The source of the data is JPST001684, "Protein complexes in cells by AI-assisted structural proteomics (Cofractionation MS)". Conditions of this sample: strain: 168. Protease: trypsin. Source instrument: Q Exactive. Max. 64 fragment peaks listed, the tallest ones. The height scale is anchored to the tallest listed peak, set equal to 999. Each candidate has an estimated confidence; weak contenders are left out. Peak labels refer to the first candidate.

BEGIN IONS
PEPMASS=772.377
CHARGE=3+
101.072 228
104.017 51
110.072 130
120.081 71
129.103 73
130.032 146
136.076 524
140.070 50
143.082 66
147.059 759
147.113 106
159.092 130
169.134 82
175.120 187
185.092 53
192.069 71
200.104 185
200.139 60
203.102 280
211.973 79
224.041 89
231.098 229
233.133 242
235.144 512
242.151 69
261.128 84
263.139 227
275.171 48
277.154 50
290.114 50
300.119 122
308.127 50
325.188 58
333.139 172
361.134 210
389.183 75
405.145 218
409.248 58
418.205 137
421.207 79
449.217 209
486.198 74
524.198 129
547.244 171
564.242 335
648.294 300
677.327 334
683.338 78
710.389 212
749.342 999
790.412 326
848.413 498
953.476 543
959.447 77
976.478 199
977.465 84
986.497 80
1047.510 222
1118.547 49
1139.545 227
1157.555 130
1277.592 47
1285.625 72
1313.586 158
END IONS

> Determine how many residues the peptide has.
Length: 21 residues.

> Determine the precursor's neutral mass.
2314.109 Da. Working: subtract the proton mass 1.00728 from the m/z, then multiply by 3.

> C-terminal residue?
It is arginine (R).

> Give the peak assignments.
101.072 → imm(Q)
136.076 → imm(Y)
175.120 → y1+
235.144 → a2+
263.139 → b2+
290.114 → internal GSY-H2O
308.127 → internal GSY
389.183 → b4-H2O+
418.205 → y3+
421.207 → internal GSYL
547.244 → y4+
648.294 → y5+
683.338 → b6+
749.342 → y6+
848.413 → y7+
959.447 → y8-NH3+
976.478 → y8+
1047.510 → y9+
1118.547 → y10+

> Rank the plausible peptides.
YVGSYLLQDGTAAQVTTENER
Match probability: 0.99
Other contenders: none close

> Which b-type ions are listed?
b2 and b6.